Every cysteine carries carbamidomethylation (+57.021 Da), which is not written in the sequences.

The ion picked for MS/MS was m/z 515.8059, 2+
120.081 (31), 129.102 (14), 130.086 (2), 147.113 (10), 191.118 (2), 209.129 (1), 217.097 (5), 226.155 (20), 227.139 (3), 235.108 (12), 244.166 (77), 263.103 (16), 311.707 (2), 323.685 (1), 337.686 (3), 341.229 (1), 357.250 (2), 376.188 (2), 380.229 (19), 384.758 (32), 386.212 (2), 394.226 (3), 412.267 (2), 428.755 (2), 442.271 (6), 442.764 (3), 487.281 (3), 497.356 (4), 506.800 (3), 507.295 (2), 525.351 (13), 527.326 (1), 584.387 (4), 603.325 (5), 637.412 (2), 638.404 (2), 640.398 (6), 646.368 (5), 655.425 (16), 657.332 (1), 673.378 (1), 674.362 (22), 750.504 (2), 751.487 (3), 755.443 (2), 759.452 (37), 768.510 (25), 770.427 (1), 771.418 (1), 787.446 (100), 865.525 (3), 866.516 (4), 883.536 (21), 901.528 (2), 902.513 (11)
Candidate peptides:
1. FDLARALPK (prob. 0.99)
Modified residues: none
Formula: C48H79N13O12
Monoisotopic mass: 1029.5971 Da
Intensity explained: 85%
Cleavages seen: 8 of 8
Precursor neutral mass: 1029.597 Da
Residues the ladder does not order: none
Assigned peaks:
120.081 31 immonium F
129.102 14 y1-H2O+
130.086 2 y1-NH3+
147.113 10 y1+
191.118 2 ?
209.129 1 ?
217.097 5 ?
226.155 20 y2-H2O+
227.139 3 y2-NH3+
235.108 12 a2+
244.166 77 y2+
263.103 16 b2+
311.707 2 ?
323.685 1 ?
337.686 3 b6++
341.229 1 internal-LAR
357.250 2 y3+
376.188 2 b3+
380.229 19 ?
384.758 32 y7++
386.212 2 ?
394.226 3 b7++
412.267 2 internal-LARA
428.755 2 ?
442.271 6 y8++
442.764 3 ?
487.281 3 ?
497.356 4 ?
506.800 3 prec-H2O++
507.295 2 prec-NH3++
525.351 13 ?
527.326 1 ?
584.387 4 y5+
603.325 5 b5+
637.412 2 ?
638.404 2 y6-NH3+
640.398 6 ?
646.368 5 a6+
655.425 16 y6+
657.332 1 b6-NH3+
673.378 1 ?
674.362 22 b6+
750.504 2 ?
751.487 3 y7-NH3+
755.443 2 ?
759.452 37 a7+
768.510 25 y7+
770.427 1 b7-NH3+
771.418 1 ?
787.446 100 b7+
865.525 3 y8-H2O+
866.516 4 y8-NH3+
883.536 21 y8+
901.528 2 ?
902.513 11 ?

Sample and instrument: Experimental condition: run type: standard. Fragmentation type: HCD. Material: synthetic peptides.